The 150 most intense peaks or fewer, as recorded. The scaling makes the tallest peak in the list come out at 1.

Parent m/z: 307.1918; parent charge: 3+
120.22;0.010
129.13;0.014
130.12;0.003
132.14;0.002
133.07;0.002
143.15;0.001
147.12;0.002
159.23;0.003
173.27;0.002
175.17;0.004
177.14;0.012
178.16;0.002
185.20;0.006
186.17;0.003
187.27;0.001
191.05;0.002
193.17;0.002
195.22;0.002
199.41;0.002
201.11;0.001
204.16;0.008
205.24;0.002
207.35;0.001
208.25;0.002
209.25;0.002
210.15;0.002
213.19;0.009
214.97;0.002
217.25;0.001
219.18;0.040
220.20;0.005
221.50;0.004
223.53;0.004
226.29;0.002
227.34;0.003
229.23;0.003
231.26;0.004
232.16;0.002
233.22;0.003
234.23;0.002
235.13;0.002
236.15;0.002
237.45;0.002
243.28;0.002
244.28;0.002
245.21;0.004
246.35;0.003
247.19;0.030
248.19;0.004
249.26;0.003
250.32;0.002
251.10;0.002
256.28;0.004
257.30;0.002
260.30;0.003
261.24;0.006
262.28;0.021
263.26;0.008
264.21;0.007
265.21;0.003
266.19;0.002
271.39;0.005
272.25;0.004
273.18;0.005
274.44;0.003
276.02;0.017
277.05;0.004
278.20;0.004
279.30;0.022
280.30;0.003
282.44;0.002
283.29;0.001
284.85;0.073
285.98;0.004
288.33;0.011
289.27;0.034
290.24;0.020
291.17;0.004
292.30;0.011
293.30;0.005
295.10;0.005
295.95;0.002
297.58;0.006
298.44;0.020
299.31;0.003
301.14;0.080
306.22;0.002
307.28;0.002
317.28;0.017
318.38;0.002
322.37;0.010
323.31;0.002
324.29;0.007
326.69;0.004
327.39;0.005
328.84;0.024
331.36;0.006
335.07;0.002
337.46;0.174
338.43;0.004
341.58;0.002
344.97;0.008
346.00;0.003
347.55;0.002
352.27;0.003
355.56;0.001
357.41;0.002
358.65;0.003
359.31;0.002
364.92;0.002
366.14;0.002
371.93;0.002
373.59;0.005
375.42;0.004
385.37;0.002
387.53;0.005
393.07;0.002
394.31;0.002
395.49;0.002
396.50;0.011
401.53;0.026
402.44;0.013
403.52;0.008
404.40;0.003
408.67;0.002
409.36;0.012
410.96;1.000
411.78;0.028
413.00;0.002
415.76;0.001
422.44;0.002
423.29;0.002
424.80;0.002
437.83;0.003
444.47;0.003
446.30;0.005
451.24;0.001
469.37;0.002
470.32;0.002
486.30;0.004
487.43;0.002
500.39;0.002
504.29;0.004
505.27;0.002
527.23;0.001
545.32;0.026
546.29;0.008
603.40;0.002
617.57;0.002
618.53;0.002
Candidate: VFKVEIGK (very strong, 98%)
Formula: C44H74N10O11
Calculated monoisotopic mass: 918.5539 Da
Precursor error: -0.3 ppm
Cleavages seen: 3 of 7
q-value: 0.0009
Protein's organism: Magallana gigas
Measured neutral mass: 918.554 Da
Residues the ladder does not order: V4-K8
Fragment matches: 410.96 [y7^2]; 337.46 [y6^2]; 219.18 [a2]; 247.19 [b2]; 545.32 [y5]; 546.29 [y5 M+1]

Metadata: Derived from Magallana gigas. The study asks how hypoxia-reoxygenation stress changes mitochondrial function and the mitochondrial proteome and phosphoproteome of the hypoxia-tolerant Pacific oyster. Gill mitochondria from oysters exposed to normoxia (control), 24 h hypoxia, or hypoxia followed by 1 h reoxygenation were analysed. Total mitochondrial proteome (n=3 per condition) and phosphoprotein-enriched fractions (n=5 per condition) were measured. Recorded for this sample: material: gill mitochondria; extract: phosphoprotein-enriched mitochondrial proteins. Proteins were cut into peptides with trypsin. Fragment m/z values are accurate only to about 0.5.